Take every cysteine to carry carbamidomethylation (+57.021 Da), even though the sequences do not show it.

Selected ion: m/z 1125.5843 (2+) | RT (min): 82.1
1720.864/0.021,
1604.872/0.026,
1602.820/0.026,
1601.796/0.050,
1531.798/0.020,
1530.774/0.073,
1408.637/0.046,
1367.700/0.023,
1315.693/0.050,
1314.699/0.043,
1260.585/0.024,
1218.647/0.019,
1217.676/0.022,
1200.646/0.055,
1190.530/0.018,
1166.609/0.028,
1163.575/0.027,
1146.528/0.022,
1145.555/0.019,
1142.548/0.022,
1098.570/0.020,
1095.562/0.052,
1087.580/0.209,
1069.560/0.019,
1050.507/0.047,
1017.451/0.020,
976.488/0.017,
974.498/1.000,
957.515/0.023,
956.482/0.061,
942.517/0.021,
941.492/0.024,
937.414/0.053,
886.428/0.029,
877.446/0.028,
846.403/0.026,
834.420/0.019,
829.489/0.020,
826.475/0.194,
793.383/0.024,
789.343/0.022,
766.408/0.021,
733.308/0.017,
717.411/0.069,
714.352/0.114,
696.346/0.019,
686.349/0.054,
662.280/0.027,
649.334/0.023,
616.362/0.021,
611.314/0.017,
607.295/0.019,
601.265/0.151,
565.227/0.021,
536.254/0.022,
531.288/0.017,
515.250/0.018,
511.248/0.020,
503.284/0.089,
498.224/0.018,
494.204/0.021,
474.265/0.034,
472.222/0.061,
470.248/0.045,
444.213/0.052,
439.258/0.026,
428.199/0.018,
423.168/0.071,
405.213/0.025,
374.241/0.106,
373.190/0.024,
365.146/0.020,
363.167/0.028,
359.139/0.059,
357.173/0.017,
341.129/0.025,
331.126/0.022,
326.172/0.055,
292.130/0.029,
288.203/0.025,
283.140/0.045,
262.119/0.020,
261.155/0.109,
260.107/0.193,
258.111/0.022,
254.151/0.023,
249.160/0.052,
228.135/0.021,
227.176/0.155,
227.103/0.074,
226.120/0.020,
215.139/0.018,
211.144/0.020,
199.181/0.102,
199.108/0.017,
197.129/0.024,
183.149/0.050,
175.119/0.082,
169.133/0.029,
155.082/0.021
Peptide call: LIMQYASENIIPCTLELGGK, 99%
Chemical formula: C99H164N24O31S2; Share of listed intensity explained: 65%; Precursor neutral mass: 2249.154 Da
Annotated peaks: internal IP-CO (183.149), internal TL-H2O (197.129), a2 (199.181), internal IP (211.144), internal TL (215.139), b2 (227.176), internal NI (228.135), internal MQ (260.107), y3 (261.155), internal QY (292.130), internal SEN (331.126), internal PCT-H2O (341.129), internal ENI (357.173), internal PCT (359.139), internal QYA (363.167), internal IMQ (373.190), y4 (374.241), internal MQY (423.168), internal IPCT (472.222), internal MQYA (494.204), y5 (503.284), internal IMQY (536.254), internal PCTLE (601.265), y6 (616.362), b5 (649.334), internal PCTLEL (714.352), y7 (717.411), y8 (877.446), y9-H2O (956.482), y9 (974.498), b9 (1050.507), y10-H2O (1069.560), y10 (1087.580), b10-H2O (1145.555), b10-NH3 (1146.528), b10 (1163.575), y11 (1200.646), y12 (1314.699), y12 13C (1315.693), y14 (1530.774), y15 (1601.796)

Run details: Sample: Hyphomicrobium sp. MC8b. Differential label-free shotgun proteomics of the unsequenced dichloromethane-degrading bacterium Hyphomicrobium sp. MC8b grown with dichloromethane or methanol as sole carbon source (five biological replicates each in the study), searched against a pan-proteome database of 13 Hyphomicrobium genomes. The aim was to identify proteins needed for dichloromethane degradation, notably the DcmA dehalogenase. Proteolytic enzyme: trypsin. Instrument of acquisition: Q Exactive HF.